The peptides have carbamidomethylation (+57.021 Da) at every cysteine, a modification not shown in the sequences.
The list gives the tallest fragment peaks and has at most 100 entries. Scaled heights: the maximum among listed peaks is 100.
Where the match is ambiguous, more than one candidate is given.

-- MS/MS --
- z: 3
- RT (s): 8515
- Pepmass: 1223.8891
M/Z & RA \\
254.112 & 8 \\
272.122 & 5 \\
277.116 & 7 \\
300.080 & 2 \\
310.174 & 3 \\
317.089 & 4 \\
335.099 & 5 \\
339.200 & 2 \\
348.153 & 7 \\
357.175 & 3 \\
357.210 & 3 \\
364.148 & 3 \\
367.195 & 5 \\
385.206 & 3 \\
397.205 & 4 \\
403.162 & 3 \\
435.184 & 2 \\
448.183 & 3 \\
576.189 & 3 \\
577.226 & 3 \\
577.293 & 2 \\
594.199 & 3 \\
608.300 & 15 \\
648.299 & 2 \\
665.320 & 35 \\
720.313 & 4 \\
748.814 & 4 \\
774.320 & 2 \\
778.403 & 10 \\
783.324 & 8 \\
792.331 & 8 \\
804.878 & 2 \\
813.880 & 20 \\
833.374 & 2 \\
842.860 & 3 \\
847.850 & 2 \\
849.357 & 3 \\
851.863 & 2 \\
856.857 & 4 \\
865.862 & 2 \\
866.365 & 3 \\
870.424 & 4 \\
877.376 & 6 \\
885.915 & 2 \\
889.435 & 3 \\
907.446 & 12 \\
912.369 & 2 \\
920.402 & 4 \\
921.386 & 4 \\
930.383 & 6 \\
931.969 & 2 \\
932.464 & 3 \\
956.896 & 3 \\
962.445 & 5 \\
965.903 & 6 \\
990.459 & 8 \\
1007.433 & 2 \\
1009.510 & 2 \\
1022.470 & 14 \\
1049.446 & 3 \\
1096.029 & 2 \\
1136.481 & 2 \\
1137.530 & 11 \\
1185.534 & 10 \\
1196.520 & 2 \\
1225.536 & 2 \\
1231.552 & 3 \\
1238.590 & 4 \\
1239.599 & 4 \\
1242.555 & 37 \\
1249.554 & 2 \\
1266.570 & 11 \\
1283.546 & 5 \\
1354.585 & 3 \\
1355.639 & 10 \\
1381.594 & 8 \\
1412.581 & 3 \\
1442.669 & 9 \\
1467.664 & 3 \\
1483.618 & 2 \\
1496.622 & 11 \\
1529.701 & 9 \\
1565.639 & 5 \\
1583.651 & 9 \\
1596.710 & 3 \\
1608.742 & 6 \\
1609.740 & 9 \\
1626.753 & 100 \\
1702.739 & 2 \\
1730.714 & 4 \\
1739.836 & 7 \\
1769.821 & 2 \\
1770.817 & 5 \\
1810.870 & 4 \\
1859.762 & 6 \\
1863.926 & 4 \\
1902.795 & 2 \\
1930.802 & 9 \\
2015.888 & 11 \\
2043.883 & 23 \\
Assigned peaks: {"y2": 310.174, "y3": 397.205, "y5": 608.300, "y6": 665.320, "y7": 778.403, "y8": 907.446, "y9": 1022.470, "y10": 1185.534, "y11": 1242.555, "y12": 1355.639, "y13": 1442.669, "y14": 1529.701, "y15": 1626.753, "y15^2+": 813.880, "y16": 1739.836, "y16^2+": 870.424, "y17": 1810.870, "b3": 335.099, "b4": 448.183, "b5": 577.226, "b8": 877.376, "b9": 990.459, "b10": 1137.530, "b11": 1266.570, "b12": 1381.594, "b13": 1496.622, "b13^2+": 748.814, "b14": 1583.651, "b14^2+": 792.331, "b15": 1730.714, "b15^2+": 865.862, "b16": 1859.762, "b16^2+": 930.383, "b17": 1930.802, "b17^2+": 965.903, "b18": 2043.883, "y6-NH3": 648.299, "y8-H2O": 889.435, "y11-NH3": 1225.536, "y15-H2O": 1608.742, "y15-NH3": 1609.740, "y15-H2O^2+": 804.878, "b3-H2O": 317.089, "b14-H2O": 1565.639, "b14-H2O^2+": 783.324, "b15-H2O^2+": 856.857, "b16-H2O^2+": 921.386, "b17-H2O^2+": 956.896, "a17": 1902.795, "a18": 2015.888, "internal PSS-H2O": 254.112, "internal PSS": 272.122, "internal FE": 277.116, "internal FEA": 348.153, "internal SFE": 364.148, "internal LPSS": 385.206, "internal CLE": 403.162, "internal SFEA": 435.184, "b15^2+ 13C": 866.365}
Proposed peptide: SSCLESGRLFEDDSFEALPSSLGYDELGPNSYK (confidence 99%)
PTMs: only the fixed ones
Error: -0.3 ppm
Share of listed intensity explained: 82%
Bonds covered: 26 of 32
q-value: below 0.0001
Species: Sparus aurata
Precursor neutral mass: 3668.645 Da
Residues whose order the peaks leave open: S1-C3, S6-R8, P29-N30, Y32-K33

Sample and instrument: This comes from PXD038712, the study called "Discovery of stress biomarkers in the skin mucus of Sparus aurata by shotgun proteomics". The sample analysed here came from Sparus aurata. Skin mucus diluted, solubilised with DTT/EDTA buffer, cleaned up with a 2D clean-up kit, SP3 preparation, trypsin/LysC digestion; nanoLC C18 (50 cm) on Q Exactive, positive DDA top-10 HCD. Proteolytic enzyme: trypsin. Instrument of acquisition: Q Exactive.